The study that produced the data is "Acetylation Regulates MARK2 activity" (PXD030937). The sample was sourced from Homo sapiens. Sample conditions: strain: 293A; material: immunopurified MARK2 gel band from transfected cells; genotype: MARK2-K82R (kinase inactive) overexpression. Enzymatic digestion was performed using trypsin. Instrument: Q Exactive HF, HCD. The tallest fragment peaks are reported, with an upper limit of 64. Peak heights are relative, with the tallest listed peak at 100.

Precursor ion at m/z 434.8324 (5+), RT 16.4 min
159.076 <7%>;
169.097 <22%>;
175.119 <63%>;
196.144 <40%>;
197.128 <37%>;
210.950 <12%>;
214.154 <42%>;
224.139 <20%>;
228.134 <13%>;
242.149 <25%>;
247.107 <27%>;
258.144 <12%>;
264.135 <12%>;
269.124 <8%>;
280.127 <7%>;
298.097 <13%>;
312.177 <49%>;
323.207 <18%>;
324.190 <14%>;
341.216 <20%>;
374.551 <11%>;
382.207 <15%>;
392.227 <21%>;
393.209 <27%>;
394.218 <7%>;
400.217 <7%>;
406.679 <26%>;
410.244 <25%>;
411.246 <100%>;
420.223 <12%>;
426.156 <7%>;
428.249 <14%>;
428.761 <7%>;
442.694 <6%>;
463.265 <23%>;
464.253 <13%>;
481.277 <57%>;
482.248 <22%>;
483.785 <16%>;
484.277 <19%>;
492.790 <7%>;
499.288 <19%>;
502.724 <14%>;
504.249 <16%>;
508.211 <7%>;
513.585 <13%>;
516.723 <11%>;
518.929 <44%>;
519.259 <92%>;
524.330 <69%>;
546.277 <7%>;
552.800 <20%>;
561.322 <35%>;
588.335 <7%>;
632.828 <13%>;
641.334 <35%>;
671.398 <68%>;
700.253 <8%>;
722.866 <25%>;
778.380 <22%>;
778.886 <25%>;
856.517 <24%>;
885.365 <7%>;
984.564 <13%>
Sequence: QIVSAVQYC(cam)HQK(cam)FIVHR
How sure: 0.90
Also possible: -
PTMs: carbamidomethylation on C9 and carbamidomethylation on K12
Precursor error: -0.4 ppm
Matched intensity: 61%
Bond coverage: 14 of 16
Protein: Serine/threonine-protein kinase MARK2 (MARK2, Q7KZI7)
Species: Homo sapiens
Order taken from the database: Q1-I2, V6-Q7
Explained peaks: 175.119 (y_1), 312.177 (y_2), 411.246 (y_3), 524.330 (y_4), 671.398 (y_5), 856.517 (y_6), 428.761 (y_6++), 984.564 (y_7), 492.790 (y_7++), 561.322 (y_8++), 374.551 (y_8+++), 641.334 (y_9++), 722.866 (y_10++), 482.248 (y_10+++), 242.149 (b_2), 341.216 (b_3), 428.249 (b_4), 499.288 (b_5), 394.218 (y_3-NH3), 484.277 (y_7-NH3++), 632.828 (y_9-NH3++), 778.380 (y_11-NH3++), 224.139 (b_2-H2O), 323.207 (b_3-H2O), 324.190 (b_3-NH3), 410.244 (b_4-H2O), 481.277 (b_5-H2O), 214.154 (a_2), 159.076 (SA internal), 228.134 (VQ internal), 258.144 (VSA internal), 298.097 (C(cam)H internal), 426.156 (C(cam)HQ internal), 778.886 (y_11-NH3++ iso1)